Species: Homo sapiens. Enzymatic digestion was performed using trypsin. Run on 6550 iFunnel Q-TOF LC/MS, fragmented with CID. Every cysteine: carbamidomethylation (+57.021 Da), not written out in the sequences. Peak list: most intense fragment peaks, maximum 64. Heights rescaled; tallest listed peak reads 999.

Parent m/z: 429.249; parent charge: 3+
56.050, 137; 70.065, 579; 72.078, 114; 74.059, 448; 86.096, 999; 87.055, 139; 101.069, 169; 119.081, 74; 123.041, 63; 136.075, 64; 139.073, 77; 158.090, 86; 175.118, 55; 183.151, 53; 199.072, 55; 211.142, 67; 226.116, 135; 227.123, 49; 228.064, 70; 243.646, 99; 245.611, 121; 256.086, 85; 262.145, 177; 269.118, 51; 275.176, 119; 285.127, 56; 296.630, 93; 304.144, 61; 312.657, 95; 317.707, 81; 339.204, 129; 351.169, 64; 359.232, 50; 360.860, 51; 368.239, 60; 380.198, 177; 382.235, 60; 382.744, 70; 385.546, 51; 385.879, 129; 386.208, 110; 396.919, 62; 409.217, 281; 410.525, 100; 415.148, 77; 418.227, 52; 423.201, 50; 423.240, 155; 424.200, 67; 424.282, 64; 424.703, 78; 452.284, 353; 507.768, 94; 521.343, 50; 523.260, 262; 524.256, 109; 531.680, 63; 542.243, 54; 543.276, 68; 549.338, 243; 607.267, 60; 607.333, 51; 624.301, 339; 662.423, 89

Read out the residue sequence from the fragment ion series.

A neutral mass of 1284.725 Da follows from the precursor at m/z 429.249 with charge 3+.

Reading the y ions from the C-terminus, with water plus a proton (19.018) as the start:
y1 175.118: +156.100 = R
y3 409.217: +234.099 = a gap consistent with A + Y, or F + S, or H + P
y4 523.260: +114.043 = N
y5 624.301: +101.041 = T
Final y -> MH+: 661.43 = an unresolved gap

Reading from the N-terminal end, the b series starts at a proton (1.007):
b2 211.142: +210.135 = a gap consistent with L/I + P
b3 339.204: +128.062 = Q
b4 452.284: +113.080 = L/I
b5 549.338: +97.054 = P
b6 662.423: +113.085 = L/I

So far the sequence reads <210.135>QLPLTN<234.099>R, with masses in place of the unread parts. Each L may be isoleucine.

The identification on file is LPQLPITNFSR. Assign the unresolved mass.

210.135: LP, 210.137 by calculation
234.099: FS, 234.100 by calculation
Peptide mass: 1284.719 Da (calculated).

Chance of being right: 0.99
Annotated peaks:
175.12  y1
409.22  y3
523.26  y4
624.30  y5
312.66  y5++
211.14  b2
339.20  b3
452.28  b4
549.34  b5
662.42  b6
158.09  y1-NH3
304.14  y5-NH3++
521.34  a5
423.24  precursor-H2O+++
226.12  PQ internal
70.07  immonium P
74.06  immonium T
86.10  immonium L/I
87.06  immonium N
101.07  immonium Q